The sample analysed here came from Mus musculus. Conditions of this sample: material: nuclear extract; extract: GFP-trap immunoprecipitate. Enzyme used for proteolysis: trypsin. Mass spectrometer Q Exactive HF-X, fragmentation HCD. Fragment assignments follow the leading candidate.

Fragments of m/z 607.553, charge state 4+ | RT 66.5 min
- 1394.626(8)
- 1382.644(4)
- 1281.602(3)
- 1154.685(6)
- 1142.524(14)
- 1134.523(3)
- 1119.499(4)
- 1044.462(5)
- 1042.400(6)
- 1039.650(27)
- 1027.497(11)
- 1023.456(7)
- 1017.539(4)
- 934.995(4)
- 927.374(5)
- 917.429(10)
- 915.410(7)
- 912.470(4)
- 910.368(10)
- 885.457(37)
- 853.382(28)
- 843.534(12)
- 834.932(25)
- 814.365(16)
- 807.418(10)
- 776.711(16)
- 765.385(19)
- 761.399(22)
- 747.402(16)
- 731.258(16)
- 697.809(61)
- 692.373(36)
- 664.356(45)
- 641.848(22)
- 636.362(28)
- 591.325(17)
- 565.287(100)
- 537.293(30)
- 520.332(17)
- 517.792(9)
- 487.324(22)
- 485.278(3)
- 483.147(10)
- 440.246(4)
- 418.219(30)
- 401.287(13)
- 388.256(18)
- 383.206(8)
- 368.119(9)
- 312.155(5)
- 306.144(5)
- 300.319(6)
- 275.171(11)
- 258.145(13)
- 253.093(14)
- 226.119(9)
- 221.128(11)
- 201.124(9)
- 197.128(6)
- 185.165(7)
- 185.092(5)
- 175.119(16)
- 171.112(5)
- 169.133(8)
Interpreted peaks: b2 (171.112) | y1 (175.119) | y3 (401.287) | y8++ (517.792) | y9++ (591.325) | y10++ (641.848) | y11++ (692.373) | y20+++ (776.711) | y13++ (807.418) | b8 (814.365) | b9 (915.410) | y8-NH3 (1017.539) | b10 (1044.462)
Possible peptides:
1) VAGRADDETETTFSRFQDLLR [99%]
Explained intensity: 18% | Bonds covered: 10 of 20 | Organism: Mus musculus | Measured neutral mass: 2426.183 Da | Order taken from the database: G3-E8, S14-D18